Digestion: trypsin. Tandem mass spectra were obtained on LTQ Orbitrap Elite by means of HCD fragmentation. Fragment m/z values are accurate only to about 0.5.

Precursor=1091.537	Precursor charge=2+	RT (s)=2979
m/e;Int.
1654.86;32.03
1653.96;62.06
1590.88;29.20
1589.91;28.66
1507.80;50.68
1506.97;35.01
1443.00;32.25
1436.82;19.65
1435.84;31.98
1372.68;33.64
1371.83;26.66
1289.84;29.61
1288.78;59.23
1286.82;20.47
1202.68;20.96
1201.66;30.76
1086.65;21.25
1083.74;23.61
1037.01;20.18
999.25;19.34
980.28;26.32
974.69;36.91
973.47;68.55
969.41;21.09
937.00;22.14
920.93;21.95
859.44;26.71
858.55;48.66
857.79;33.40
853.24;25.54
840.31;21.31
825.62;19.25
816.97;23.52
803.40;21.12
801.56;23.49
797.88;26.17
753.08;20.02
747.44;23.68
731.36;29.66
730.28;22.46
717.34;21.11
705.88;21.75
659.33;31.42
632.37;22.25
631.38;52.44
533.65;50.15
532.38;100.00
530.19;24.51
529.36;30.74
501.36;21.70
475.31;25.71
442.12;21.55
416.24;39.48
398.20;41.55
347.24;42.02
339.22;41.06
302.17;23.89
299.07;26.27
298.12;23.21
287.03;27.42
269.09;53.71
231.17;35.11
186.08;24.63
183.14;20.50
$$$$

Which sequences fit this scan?
1) NATELFAM[Oxidation]SDIDGGLVGGASLK (prob. 99%)

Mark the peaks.
347.24 is y3, 475.31 is y5, 532.38 is y6, 631.38 is y7, 801.56 is y9, 858.55 is y10, 973.47 is y11, 1086.65 is y12, 1201.66 is y13, 1288.78 is y14, 1435.84 is y15, 1506.97 is y16, 1653.96 is y17, 999.25 is y20++, 186.08 is b2, 416.24 is b4, 529.36 is b5, 747.44 is b7, 269.09 is b3-H2O, 398.20 is b4-H2O, 659.33 is b6-NH3, 730.28 is b7-NH3, 501.36 is a5, 632.37 is y7 isotope, 859.44 is y10 isotope, 1202.68 is y13 isotope, 1289.84 is y14 isotope, 1436.82 is y15 isotope, 1654.86 is y17 isotope

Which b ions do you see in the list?
b2, b4, b5 and b7.

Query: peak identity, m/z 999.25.
The peak at m/z 999.25 is the ion y20++, which here means the last 20 residues (TELFAMSDIDGGLVGGASLK), charge 2+.

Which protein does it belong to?
Multifunctional fusion protein (tpiA, B8I4U5, Ruminiclostridium cellulolyticum), residues 615 to 636.